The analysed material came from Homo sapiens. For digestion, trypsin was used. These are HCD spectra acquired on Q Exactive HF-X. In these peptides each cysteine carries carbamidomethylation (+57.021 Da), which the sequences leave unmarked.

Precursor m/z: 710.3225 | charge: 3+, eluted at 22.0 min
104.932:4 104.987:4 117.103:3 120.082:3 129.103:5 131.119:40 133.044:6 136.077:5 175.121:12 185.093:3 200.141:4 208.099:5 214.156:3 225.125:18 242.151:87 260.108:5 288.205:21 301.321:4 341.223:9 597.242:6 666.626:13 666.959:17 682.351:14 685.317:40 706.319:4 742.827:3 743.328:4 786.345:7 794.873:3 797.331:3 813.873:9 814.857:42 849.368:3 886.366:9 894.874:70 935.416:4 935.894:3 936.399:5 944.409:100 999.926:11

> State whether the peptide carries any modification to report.
No, nothing to report.

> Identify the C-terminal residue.
It is arginine (R).

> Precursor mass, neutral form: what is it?
2127.946 Da, found by subtracting 1.00728 from the m/z and multiplying the difference by 3.

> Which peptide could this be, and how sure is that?
LQVCGSDGATYRDECELR
Assignment confidence: 99%
Alternatives: nothing close

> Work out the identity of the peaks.
immonium C(cam) 133.044; immonium Y 136.077; y1 175.121; a2 214.156; b2-NH3 225.125; b2 242.151; int VC 260.108; y2 288.205; b3 341.223; y11²⁺ 685.317; y5 706.319; y12²⁺ 742.827; y12²⁺ M+1 743.328; y13²⁺ 786.345; y14²⁺ 814.857; y15-NH3²⁺ 886.366; y15²⁺ 894.874; y16-NH3²⁺ 935.894; y16-NH3²⁺ M+1 936.399; y16²⁺ 944.409; y17-NH3²⁺ 999.926

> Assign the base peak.
The annotation at m/z 944.409 is y16²⁺, which stands for the last 16 residues (VCGSDGATYRDECELR), charge 2+.

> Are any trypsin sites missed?
missed=1; after R12.